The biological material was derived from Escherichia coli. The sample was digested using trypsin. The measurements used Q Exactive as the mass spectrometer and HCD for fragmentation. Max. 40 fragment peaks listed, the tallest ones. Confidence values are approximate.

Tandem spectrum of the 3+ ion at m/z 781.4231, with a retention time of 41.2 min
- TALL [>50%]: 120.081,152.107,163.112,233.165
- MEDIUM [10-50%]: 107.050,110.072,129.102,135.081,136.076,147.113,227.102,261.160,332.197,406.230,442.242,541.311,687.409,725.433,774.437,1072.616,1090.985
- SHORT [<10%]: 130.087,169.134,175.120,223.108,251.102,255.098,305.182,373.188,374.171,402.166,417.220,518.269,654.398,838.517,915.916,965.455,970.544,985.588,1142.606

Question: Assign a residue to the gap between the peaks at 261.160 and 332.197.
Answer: Taking the difference yields 71.037, in agreement with alanine (A), residue mass 71.037.

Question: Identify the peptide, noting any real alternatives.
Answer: FLAATNNK[+68.0262]ENVSFIALVHSAK (confidence 0.99)

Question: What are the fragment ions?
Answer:
* 110.072 = Imm-H
* 120.081 = Imm-F
* 129.102 = y1-H2O
* 130.087 = y1-NH3
* 147.113 = y1
* 233.165 = a2
* 261.160 = b2
* 305.182 = y3
* 332.197 = b3
* 442.242 = y4
* 541.311 = y5
* 654.398 = y6
* 725.433 = y7
* 838.517 = y8
* 985.588 = y9
* 1072.616 = y10

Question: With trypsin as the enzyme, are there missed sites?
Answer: Missed cleavages: none.